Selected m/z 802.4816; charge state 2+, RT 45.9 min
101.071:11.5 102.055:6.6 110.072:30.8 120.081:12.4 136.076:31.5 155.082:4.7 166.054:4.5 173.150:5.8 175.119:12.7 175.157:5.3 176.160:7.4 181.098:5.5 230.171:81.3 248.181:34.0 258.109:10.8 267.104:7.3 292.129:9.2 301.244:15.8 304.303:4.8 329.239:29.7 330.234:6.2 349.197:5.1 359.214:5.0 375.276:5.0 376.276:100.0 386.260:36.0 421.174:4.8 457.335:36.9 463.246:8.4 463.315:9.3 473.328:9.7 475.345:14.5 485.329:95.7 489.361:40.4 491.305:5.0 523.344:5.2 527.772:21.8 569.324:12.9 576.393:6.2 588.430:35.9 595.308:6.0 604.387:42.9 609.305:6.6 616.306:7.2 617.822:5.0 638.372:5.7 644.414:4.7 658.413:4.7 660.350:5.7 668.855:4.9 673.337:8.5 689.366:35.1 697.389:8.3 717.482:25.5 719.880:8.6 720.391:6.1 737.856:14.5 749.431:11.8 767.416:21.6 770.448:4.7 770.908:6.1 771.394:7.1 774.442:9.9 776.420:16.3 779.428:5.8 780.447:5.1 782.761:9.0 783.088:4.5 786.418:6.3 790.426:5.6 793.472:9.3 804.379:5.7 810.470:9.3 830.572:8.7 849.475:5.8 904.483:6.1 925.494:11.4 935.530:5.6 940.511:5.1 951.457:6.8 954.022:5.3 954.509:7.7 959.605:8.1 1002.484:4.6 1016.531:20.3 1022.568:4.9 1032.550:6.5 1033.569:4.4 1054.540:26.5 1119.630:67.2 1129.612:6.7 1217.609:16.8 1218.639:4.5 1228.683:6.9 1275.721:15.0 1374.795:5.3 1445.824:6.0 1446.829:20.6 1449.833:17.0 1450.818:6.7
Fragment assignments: 376.276 -> y1 +K(+229.16) | 475.345 -> y2 +V | 588.430 -> y3 +L | 1022.568 -> y7 | 1119.630 -> y8 +P | 1275.721 -> y10 +GV | 329.239 -> b1 +(+229.16)-V | 386.260 -> b2 +G | 485.329 -> b3 +V | 1016.531 -> b8 | 1129.612 -> b9 +L | 1228.683 -> b10 +V | 301.244 -> a1 | 457.335 -> a3 | 793.472 -> p-H2O++ | 230.171 -> whole tag
Possible identities:
1. (+229.16)-VGVPSTMDLVK(+229.16) - 99%
Formula: C66[13C]8H128N14[15N]2O20S | Calculated mass: 1602.9421 Da | Matched intensity: 40% | Backbone bonds with an ion: 7 of 10 | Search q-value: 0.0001 | Measured neutral mass: 1602.949 Da

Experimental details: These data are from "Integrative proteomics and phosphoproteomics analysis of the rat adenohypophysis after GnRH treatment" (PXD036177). Taxon: Rattus norvegicus. The sample: material: adenohypophysis; multiplexed conditions: negative control and GnRH (gonadorelin) treated. The protease here was trypsin. Which instrument and fragmentation? Q Exactive HF and HCD.